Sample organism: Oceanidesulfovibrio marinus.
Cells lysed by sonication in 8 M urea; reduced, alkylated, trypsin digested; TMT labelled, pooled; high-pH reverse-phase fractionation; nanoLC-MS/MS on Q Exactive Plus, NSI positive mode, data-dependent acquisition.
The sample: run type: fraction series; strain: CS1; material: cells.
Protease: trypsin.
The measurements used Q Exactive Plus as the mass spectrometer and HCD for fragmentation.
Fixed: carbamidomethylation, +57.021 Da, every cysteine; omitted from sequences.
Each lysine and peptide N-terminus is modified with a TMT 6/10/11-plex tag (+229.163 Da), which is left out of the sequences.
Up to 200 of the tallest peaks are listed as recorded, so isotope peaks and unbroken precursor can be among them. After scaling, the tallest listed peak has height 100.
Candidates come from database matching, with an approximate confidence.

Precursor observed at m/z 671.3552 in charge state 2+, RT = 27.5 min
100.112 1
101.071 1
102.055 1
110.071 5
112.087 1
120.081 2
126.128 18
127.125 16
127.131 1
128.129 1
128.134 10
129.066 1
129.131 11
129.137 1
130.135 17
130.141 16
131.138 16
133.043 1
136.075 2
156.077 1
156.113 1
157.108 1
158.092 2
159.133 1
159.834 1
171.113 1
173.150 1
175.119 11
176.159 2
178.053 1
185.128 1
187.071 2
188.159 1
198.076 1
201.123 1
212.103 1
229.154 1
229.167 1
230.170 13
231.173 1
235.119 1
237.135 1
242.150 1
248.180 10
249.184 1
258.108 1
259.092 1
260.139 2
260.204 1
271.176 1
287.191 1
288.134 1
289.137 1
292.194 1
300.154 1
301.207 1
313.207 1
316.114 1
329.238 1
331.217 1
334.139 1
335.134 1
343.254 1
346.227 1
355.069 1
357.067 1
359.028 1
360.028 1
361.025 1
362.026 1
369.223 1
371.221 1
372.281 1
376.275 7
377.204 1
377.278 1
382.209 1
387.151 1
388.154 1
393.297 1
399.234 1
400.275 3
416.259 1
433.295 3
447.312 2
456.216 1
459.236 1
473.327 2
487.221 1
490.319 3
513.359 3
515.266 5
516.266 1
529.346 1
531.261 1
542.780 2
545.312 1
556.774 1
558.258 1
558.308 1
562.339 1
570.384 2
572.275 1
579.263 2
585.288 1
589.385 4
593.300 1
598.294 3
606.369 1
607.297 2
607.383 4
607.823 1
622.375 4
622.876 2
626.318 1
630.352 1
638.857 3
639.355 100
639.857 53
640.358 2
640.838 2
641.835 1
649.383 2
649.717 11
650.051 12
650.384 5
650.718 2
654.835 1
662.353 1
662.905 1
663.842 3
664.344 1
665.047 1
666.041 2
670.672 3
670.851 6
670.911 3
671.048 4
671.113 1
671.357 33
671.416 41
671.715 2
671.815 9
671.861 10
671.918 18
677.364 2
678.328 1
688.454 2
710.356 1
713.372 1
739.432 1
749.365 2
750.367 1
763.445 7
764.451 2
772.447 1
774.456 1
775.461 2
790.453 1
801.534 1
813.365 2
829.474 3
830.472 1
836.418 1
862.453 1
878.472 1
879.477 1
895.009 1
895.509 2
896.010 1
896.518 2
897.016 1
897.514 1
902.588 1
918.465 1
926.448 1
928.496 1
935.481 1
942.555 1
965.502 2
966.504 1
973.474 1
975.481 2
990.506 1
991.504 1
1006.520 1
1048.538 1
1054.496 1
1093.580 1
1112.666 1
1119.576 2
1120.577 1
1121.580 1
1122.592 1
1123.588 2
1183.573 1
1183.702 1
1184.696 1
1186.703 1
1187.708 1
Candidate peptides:
#1 M(ox)SDYAIQLR | probable
Modified residues: oxidation on M1; Formula: C55[13C]4H97N14[15N]O18S; Error: -0.2 ppm; Share of listed intensity explained: 53%; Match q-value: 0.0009; Species: Oceanidesulfovibrio marinus; Order taken from the database: Y4-A5, Q7-L8
What each peak is: 101.071 -> immonium Q | 112.087 -> immonium R-NH3 | 126.128 -> tag reporter | 127.125 -> tag reporter | 127.131 -> tag reporter | 128.129 -> tag reporter | 128.134 -> tag reporter | 129.131 -> tag reporter | 129.137 -> tag reporter | 130.135 -> tag reporter | 130.141 -> tag reporter | 131.138 -> tag reporter | 136.075 -> immonium Y | 157.108 -> y1-H2O+ | 158.092 -> y1-NH3+ | 175.119 -> y1+ | 230.170 -> tag ion | 231.173 -> tag ion 13C | 271.176 -> y2-NH3+ | 377.204 -> b1+ | 399.234 -> y3-NH3+ | 416.259 -> y3+ | 515.266 -> b3-CH4SO+ | 516.266 -> b3-CH4SO+ 13C | 529.346 -> y4+ | 579.263 -> b3+ | 639.355 -> parent-CH4SO++ | 639.857 -> parent-CH4SO++ 13C | 640.358 -> parent-CH4SO++ 13C2 | 662.353 -> parent-H2O++ | 671.357 -> parent++ | 678.328 -> b4-CH4SO+ | 749.365 -> b5-CH4SO+ | 750.367 -> b5-CH4SO+ 13C | 763.445 -> y6+ | 764.451 -> y6+ 13C | 813.365 -> b5+ | 862.453 -> b6-CH4SO+ | 878.472 -> y7+ | 879.477 -> y7+ 13C | 926.448 -> b6+ | 965.502 -> y8+ | 966.504 -> y8+ 13C | 990.506 -> b7-CH4SO+ | 991.504 -> b7-CH4SO+ 13C
Further peaks fit a co-eluting peptide: FQGGNNAGHTLVVGGK [z=3] - 376.275 -> y1+ | 433.295 -> y2+ | 490.319 -> y3+ | 589.385 -> y4+ | 688.454 -> y5+ | 801.534 -> y6+ | 902.588 -> y7+ | 918.465 -> b7+ | 975.481 -> b8+